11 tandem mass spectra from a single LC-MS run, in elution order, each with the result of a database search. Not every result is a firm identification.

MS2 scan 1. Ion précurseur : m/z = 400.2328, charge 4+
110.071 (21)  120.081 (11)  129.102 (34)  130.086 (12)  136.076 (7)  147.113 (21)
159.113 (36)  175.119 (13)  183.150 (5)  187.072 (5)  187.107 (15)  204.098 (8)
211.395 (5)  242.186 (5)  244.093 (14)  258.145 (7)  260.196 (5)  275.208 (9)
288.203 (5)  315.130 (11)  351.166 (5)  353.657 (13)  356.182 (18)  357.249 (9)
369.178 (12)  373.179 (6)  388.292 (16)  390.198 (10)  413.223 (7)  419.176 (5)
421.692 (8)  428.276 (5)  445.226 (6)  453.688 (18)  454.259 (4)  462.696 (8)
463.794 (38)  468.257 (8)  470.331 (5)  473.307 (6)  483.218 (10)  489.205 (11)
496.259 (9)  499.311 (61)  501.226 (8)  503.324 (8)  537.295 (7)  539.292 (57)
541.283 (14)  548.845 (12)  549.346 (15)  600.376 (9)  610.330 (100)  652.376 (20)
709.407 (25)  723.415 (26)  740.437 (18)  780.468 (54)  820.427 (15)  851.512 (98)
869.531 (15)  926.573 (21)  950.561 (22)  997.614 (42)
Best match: SVAN[Deamidated]QVAAVRPDLKK selected as M+1
Certainty: more likely than not, 80%
Other candidates: SVANQ[Deamidated]VAAVRPDLKK selected as M+1 (less likely, 10%)
Annotation (best match): 129.102 = y_1-H2O+; 130.086 = y_1-NH3+; 147.113 = y_1+; 159.113 = a_2+; 187.107 = b_2+; 258.145 = b_3+; 275.208 = y_2+; 315.130 = internal AN[Deamidated]Q; 388.292 = y_3+; 428.276 = y_7++; 463.794 = y_8++; 468.257 = internal VRPD; 483.218 = b_5-H2O+; 499.311 = y_9++; 501.226 = b_5+; 503.324 = y_4+; 539.292 = b_11-NH3++; 548.845 = y_10++; 549.346 = y_10++ isotope; 600.376 = y_5+; 926.573 = y_8+; 997.614 = y_9+

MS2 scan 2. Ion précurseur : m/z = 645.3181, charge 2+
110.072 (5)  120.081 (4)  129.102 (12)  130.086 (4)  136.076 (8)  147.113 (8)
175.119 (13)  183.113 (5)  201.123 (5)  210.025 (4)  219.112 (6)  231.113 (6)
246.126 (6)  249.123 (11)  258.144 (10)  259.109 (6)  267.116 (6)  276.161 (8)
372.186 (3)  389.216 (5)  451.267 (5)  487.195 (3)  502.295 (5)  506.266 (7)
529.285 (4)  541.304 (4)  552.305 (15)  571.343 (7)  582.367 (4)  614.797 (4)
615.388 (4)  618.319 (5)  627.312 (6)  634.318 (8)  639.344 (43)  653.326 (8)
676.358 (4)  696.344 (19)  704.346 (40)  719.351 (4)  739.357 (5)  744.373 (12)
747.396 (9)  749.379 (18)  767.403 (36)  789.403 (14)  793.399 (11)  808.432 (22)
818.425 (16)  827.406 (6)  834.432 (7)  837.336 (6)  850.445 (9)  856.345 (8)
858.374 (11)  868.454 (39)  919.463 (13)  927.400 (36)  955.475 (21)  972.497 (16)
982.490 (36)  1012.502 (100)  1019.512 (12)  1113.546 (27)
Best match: EFGSTQSTYLR selected as M+1
Certainty: highly likely, 90%
Bond coverage: 8 of 10 | Order not fixed by the main ion series: E1-F2, Y9-L10
Annotation: 120.081 = imm F; 136.076 = imm Y; 175.119 = y_1+; 249.123 = a_2+; 259.109 = b_2-H2O+; 451.267 = y_3+; 552.305 = y_4+; 639.344 = y_5+; 767.403 = y_6+; 850.445 = y_7-H2O+; 868.454 = y_7+; 955.475 = y_8+; 1012.502 = y_9+

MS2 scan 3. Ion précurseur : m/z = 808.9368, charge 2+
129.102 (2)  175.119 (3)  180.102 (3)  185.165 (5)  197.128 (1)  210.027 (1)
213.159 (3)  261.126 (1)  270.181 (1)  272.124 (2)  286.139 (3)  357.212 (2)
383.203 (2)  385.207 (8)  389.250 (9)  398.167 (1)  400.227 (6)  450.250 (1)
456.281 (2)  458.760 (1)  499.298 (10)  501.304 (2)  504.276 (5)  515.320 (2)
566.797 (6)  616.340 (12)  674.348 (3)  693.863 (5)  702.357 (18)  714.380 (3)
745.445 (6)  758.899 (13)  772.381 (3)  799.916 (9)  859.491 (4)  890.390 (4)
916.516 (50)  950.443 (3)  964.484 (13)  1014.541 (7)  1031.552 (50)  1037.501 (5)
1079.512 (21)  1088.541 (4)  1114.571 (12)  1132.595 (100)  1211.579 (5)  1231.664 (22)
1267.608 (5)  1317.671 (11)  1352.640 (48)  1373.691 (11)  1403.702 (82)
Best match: VLGDVTDGNKLDTLR selected as M+1
Certainty: almost certain, 99%
Bond coverage: 12 of 14 | Order not fixed by the main ion series: K10-L11, T13-L14
Annotation: 175.119 = y_1+; 185.165 = a_2+; 213.159 = b_2+; 270.181 = b_3+; 272.124 = internal GDV; 286.139 = internal LGD; 357.212 = a_4+; 385.207 = b_4+; 389.250 = y_3+; 450.250 = y_8-NH3++; 458.760 = y_8++; 504.276 = y_4+; 566.797 = y_10++; 616.340 = y_11++; 702.357 = y_13++; 745.445 = y_6+; 758.899 = y_14++; 799.916 = precursor-NH3++; 859.491 = y_7+; 916.516 = y_8+; 1031.552 = y_9+; 1114.571 = y_10-H2O+; 1132.595 = y_10+; 1231.664 = y_11+; 1403.702 = y_13+

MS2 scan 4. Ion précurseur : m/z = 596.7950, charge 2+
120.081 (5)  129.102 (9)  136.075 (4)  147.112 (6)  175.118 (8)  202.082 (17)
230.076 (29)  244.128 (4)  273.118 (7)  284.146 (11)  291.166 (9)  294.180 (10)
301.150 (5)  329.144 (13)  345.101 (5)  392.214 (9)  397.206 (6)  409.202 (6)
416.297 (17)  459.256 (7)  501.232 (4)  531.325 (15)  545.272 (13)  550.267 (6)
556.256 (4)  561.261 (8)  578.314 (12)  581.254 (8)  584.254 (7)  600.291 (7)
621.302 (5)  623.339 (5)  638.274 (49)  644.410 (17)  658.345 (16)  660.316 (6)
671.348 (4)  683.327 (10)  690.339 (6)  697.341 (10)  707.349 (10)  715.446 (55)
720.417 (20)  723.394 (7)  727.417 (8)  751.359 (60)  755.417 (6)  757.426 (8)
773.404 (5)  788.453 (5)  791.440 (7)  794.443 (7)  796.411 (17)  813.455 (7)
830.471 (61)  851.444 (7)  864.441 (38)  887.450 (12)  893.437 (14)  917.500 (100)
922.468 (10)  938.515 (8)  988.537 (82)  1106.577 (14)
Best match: NN[Deamidated]VIIGGDDFK
Certainty: more likely than not, 70%
Other candidates: N[Deamidated]NVIIGGDDFK (less likely, 30%)
Localization is not certain.
Annotation (best match): 120.081 = imm F; 129.102 = y_1-H2O+; 147.112 = y_1+; 202.082 = a_2+; 230.076 = b_2+; 294.180 = y_2+; 301.150 = a_3+; 329.144 = b_3+; 345.101 = internal GGDD; 409.202 = y_3+; 581.254 = y_5+; 638.274 = y_6+; 751.359 = y_7+; 864.441 = y_8+

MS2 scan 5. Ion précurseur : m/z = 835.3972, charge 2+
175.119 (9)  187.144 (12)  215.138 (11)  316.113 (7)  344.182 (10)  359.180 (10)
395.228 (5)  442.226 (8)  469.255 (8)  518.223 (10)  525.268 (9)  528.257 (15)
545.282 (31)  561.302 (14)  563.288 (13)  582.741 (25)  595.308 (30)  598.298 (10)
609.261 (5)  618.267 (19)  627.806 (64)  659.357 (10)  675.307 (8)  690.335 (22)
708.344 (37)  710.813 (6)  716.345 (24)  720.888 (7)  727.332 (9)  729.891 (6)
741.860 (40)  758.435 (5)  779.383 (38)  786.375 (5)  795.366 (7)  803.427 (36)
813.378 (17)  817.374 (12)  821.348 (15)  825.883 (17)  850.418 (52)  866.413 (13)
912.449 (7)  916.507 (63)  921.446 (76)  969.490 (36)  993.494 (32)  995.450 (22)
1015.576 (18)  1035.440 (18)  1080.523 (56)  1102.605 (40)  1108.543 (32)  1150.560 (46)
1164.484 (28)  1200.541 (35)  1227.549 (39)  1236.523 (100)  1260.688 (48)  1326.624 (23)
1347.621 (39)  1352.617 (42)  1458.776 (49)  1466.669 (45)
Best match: TLEVAEDVW[Dioxidation]AETFK
Certainty: about even, 40%
Annotation: 187.144 = a_2+; 215.138 = b_2+; 344.182 = b_3+; 395.228 = y_3+; 595.308 = y_5+; 795.366 = y_6-H2O+; 813.378 = y_6+; 912.449 = y_7+; 1227.549 = y_10+; 1326.624 = y_11+

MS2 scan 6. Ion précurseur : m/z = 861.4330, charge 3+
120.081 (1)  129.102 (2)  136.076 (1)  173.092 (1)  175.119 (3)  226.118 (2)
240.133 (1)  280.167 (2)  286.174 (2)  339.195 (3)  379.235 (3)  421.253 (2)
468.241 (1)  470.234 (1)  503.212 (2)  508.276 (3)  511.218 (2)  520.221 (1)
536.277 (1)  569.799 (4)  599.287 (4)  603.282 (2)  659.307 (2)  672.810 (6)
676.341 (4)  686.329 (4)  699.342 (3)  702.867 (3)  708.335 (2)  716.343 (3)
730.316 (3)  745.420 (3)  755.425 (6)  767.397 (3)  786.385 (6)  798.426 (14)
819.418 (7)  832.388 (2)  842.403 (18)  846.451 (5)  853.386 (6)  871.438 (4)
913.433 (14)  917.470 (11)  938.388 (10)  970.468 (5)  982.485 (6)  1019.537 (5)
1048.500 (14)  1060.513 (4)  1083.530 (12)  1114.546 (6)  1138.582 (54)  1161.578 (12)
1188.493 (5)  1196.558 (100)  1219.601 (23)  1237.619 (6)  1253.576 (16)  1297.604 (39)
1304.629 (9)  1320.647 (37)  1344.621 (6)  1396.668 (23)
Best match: KNLGYEHPEFEVPKDVYDVFR selected as M+1
Certainty: almost certain, 99%
Bond coverage: 10 of 20 | Order not fixed by the main ion series: K1-H7, E9-E11, P13-K14, V19-F20
Annotation: 120.081 = imm F; 136.076 = imm Y; 175.119 = y_1+; 226.118 = b_2-NH3+; 339.195 = b_3-NH3+; 421.253 = y_3+; 470.234 = b_8++; 503.212 = internal PEFE; 536.277 = y_4+; 569.799 = y_9++; 599.287 = b_10-H2O++; 672.810 = b_11++; 699.342 = y_5+; 798.426 = y_6+; 842.403 = b_7+; 913.433 = y_7+; 1138.582 = y_9+; 1344.621 = b_11+

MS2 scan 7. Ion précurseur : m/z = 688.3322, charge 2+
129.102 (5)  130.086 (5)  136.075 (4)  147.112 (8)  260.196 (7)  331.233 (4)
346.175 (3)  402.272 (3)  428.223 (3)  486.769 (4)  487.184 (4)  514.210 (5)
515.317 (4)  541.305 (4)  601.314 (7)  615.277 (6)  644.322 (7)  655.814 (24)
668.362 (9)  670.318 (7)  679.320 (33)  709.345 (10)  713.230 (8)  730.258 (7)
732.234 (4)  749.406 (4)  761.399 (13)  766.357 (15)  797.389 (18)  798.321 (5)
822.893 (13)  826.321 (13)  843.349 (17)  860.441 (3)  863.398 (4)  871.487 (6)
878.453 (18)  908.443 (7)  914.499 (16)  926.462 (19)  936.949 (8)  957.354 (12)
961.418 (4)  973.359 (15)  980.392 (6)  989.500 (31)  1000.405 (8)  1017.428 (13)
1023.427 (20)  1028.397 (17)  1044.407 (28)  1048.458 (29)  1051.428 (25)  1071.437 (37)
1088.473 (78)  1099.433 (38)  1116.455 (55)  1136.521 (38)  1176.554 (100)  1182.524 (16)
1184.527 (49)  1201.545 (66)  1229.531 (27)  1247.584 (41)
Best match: QASYEEIMAALK with a sodium ion in place of a proton (+21.982 Da) (unlocalised)
Certainty: highly likely, 90%
Annotation: 129.102 = y_1-H2O+; 130.086 = y_1-NH3+; 136.075 = imm Y; 147.112 = y_1+; 260.196 = y_2+; 331.233 = y_3+; 402.272 = y_4+; 679.320 = precursor-H2O++; 713.230 = b_6-NH3+; 730.258 = b_6+; 826.321 = b_7-NH3+; 843.349 = b_7+; 908.443 = y_8-H2O+; 926.462 = y_8+; 957.354 = b_8-NH3+; 1028.397 = b_9-NH3+; 1088.473 = a_10+; 1099.433 = b_10-NH3+; 1116.455 = b_10+; 1176.554 = y_10+; 1201.545 = a_11+; 1229.531 = b_11+; 1247.584 = y_11+

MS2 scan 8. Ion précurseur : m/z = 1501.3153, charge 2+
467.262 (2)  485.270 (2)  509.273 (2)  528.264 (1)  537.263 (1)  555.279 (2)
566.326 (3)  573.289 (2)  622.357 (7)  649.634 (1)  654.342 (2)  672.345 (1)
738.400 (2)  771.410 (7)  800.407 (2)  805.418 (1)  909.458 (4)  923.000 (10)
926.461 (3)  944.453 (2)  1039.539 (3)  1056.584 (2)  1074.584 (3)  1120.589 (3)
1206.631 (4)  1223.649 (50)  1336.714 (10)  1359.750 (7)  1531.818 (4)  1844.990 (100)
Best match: VESGSIVGAGSIVPPNTVIPAGQVWVGNPAK selected as M+1
Certainty: highly likely, 90%
Bond coverage: 8 of 30 | Order not fixed by the main ion series: V1-I6, G8-A9, G10-S11, I12-V13, P14-V18, P20-V24, W25-K31
Annotation: 555.279 = b_6-H2O+; 573.289 = b_6+; 654.342 = b_7-H2O+; 672.345 = b_7+; 771.410 = y_7+; 800.407 = b_9+; 923.000 = y_18++; 926.461 = b_11-H2O+; 944.453 = b_11+; 1039.539 = b_12-H2O+; 1206.631 = y_12-NH3+; 1223.649 = y_12+; 1336.714 = y_13+; 1844.990 = y_18+

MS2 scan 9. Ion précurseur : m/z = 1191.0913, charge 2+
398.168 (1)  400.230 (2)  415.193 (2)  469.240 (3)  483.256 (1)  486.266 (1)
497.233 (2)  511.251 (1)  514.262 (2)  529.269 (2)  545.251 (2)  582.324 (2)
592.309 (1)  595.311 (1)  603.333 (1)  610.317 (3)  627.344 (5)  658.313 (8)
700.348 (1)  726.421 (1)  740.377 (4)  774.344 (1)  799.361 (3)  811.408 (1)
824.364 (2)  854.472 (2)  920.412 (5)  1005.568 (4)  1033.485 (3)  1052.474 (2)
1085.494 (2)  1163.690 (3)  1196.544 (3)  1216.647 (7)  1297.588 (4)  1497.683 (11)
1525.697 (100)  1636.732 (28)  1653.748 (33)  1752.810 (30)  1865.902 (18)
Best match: VGGSNVLVQPMTYIFDEEPQR selected as M+2
Certainty: almost certain, 99%
Bond coverage: 12 of 20 | Order not fixed by the main ion series: V1-N5, P10-M11, F15-D16, P19-R21
Annotation: 398.168 = b_5-NH3+; 400.230 = y_3+; 415.193 = b_5+; 486.266 = a_6+; 497.233 = b_6-NH3+; 514.262 = b_6+; 529.269 = y_4+; 610.317 = b_7-NH3+; 627.344 = b_7+; 658.313 = y_5+; 726.421 = b_8+; 854.472 = b_9+; 920.412 = y_7+; 1033.485 = y_8+; 1196.544 = y_9+; 1297.588 = y_10+; 1525.697 = y_12+; 1636.732 = y_13-NH3+; 1653.748 = y_13+; 1752.810 = y_14+; 1865.902 = y_15+

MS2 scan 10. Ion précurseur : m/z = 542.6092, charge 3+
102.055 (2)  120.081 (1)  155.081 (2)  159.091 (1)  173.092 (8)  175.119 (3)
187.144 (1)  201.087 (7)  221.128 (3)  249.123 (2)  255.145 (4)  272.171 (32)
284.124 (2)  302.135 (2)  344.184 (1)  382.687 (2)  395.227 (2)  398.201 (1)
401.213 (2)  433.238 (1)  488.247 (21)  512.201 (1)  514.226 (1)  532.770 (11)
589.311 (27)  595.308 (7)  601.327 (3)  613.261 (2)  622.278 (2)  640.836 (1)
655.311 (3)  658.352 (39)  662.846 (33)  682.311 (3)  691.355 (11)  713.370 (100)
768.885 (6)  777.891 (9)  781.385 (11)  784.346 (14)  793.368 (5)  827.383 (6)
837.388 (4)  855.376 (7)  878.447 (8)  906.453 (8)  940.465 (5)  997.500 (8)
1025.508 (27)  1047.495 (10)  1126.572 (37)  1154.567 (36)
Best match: AETFLAEALGLSEPR plus a sodium ion in place of a proton (+21.982 Da), site not determined
Certainty: highly likely, 90%
Annotation: 102.055 = imm E; 120.081 = imm F; 173.092 = a_2+; 175.119 = y_1+; 201.087 = b_2+; 221.128 = internal TF-CO; 249.123 = internal TF; 255.145 = y_2-NH3+; 272.171 = y_2+; 284.124 = b_3-H2O+; 302.135 = b_3+; 401.213 = y_3+; 488.247 = y_4+; 532.770 = y_10++; 589.311 = y_11++; 601.327 = y_5+; 658.352 = y_6+; 662.846 = y_12++; 713.370 = y_13++; 768.885 = y_14-H2O++; 777.891 = y_14++; 784.346 = b_7+

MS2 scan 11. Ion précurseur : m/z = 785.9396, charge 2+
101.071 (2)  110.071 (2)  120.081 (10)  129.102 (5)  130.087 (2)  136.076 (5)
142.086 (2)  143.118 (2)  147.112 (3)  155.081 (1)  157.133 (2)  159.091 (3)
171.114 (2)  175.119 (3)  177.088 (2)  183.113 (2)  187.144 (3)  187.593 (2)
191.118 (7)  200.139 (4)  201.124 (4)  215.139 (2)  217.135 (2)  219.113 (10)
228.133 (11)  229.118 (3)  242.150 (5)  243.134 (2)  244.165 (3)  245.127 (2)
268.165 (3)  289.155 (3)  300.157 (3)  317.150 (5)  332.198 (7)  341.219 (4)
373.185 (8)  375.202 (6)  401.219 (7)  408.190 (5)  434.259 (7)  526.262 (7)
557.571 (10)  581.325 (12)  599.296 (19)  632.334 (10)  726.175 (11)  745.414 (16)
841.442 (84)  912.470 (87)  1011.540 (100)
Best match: AFLNIVAPYFSSLK selected as M+1
Certainty: almost certain, 98%
Bond coverage: 8 of 13 | Order not fixed by the main ion series: A1-F2, N4-I5, P8-Y9, S11-L13
Annotation: 120.081 = imm F; 129.102 = y_1-H2O+; 130.087 = y_1-NH3+; 136.076 = imm Y; 143.118 = internal VA-CO; 147.112 = y_1+; 171.114 = internal VA; 183.113 = internal SL-H2O; 191.118 = a_2+; 200.139 = internal LN-CO; 201.124 = internal SL; 219.113 = b_2+; 228.133 = internal LN; 268.165 = internal VAP; 332.198 = b_3+; 341.219 = internal LNI; 375.202 = internal FLN; 408.190 = internal PYF; 434.259 = y_4+; 581.325 = y_5+; 841.442 = y_7+; 912.470 = y_8+; 1011.540 = y_9+

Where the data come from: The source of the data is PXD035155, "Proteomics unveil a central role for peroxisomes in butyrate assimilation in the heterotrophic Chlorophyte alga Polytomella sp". This sample is of Polytomella sp. SAG 198.80 origin. Conditions of this sample: strain: SAG 198.80; material: cells; medium: HBP medium with butyrate (1 gC/L); time: exponential growth phase. The digest was prepared with trypsin. MS instrument: Q Exactive HF.